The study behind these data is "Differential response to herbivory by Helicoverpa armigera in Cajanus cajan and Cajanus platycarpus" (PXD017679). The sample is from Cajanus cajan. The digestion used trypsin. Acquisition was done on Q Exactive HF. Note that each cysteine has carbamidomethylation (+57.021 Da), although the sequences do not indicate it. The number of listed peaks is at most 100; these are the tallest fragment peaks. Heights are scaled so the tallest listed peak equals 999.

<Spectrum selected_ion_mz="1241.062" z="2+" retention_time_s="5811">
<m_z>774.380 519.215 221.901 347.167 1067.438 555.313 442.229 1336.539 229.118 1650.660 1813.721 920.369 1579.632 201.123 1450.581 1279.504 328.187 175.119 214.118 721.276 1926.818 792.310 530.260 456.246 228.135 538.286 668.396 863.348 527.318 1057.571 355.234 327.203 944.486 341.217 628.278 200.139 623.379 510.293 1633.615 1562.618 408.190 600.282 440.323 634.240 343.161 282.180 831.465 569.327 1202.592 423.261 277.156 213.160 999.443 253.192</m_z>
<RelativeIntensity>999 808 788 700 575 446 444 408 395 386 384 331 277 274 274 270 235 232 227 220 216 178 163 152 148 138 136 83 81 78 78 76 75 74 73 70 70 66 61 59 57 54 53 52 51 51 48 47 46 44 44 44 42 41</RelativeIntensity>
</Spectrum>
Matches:
1. DLVNILYAENGPDFGAASDGDGDR | almost certain
Elemental formula: C105H157N29O41; Share of listed intensity explained: 70%; Bonds covered: 18 of 23; Protein: phosphoglucomutase (alpha-D-glucose-1,6-bisphosphate-dependent) (KK1_007636, A0A151U6T2); Position in protein: 333-356; Species: Cajanus cajan; Precursor neutral mass: 2480.109 Da; Residues the ladder does not order: D1-L2, G11-D13, G20-D21, G22-D23
Peak assignments:
  519.215 y5
  347.167 y3
  1067.438 y11
  555.313 b5
  442.229 b4
  1336.539 y14
  229.118 b2
  1650.660 y17
  1813.721 y18
  920.369 y10
  1579.632 y16
  201.123 a2
  1450.581 y15
  328.187 b3
  175.119 y1
  214.118 internal VN
  721.276 y7
  1926.818 y19
  792.310 y8
  228.135 internal NI
  538.286 b5-NH3
  668.396 b6
  863.348 y9
  527.318 a5
  327.203 internal LVN
  341.217 internal NIL
  200.139 internal NI-CO
  634.240 y6
  831.465 b7
  277.156 internal LY
  213.160 internal LV